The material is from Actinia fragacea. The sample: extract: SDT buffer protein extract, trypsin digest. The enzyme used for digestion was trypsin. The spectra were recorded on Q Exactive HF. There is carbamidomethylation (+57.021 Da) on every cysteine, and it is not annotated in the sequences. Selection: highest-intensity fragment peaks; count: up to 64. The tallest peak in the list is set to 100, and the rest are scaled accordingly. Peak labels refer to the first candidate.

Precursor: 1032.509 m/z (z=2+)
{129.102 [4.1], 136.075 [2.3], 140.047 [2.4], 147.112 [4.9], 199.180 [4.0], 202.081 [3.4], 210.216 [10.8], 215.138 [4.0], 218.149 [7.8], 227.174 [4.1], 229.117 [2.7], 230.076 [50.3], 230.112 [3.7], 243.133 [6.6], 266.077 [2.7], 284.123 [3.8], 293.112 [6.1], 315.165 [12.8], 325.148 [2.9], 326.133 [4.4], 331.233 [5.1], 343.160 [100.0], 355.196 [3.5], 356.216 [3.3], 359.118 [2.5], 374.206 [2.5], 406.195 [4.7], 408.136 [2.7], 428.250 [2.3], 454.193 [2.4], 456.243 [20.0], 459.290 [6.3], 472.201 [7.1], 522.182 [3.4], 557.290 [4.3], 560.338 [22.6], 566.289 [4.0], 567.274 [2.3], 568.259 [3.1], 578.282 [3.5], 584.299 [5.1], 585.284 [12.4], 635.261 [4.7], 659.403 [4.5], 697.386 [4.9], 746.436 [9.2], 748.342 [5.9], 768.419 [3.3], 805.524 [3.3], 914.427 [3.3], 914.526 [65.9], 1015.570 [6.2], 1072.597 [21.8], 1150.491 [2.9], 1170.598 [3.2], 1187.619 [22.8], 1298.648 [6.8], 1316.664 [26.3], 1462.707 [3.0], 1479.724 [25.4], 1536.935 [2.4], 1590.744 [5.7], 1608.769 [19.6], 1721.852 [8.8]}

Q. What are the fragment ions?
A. 147.112 = y1 +K, 218.149 = y2 +A, 331.233 = y3 +L, 459.290 = y4 +Q, 560.338 = y5 +T, 659.403 = y6 +V, 746.436 = y7 +S, 914.526 = y9 +PA, 1015.570 = y10 +T, 1072.597 = y11 +G, 1187.619 = y12 +D, 1316.664 = y13 +E, 1479.724 = y14 +Y, 1608.769 = y15 +E, 1721.852 = y16 +I, 230.076 = b2 +ND, 343.160 = b3 +I, 456.243 = b4 +I, 585.284 = b5 +E, 748.342 = b6 +Y, 1150.491 = b10, 129.102 = y1-H2O, 1170.598 = y12-NH3, 1298.648 = y13-H2O, 1462.707 = y14-NH3, 1590.744 = y15-H2O, 325.148 = b3-H2O, 326.133 = b3-NH3, 567.274 = b5-H2O, 568.259 = b5-NH3, 202.081 = a2, 315.165 = a3, 428.250 = a4, 557.290 = a5, 199.180 = internal-II-CO, 215.138 = internal-IE-CO, 227.174 = internal-II, 229.117 = internal-DI, 230.112 = internal-TQ, 243.133 = internal-IE, 293.112 = internal-EY, 355.196 = internal-PASV, 356.216 = internal-IIE, 406.195 = internal-IEY, 408.136 = internal-YED, 584.299 = internal-PASVTQ, 136.075 = Y immonium

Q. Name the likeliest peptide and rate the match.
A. NDIIEYEDGTPASVTQLAK - 0.99

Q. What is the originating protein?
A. Cytochrome c1, heme protein, mitochondrial (LOC116293115, A0A6P8HN16, Actinia tenebrosa), residues 231 to 249.

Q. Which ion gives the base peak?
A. mz=343.160; ion=b3; description=the first 3 residues (NDI), charge 1+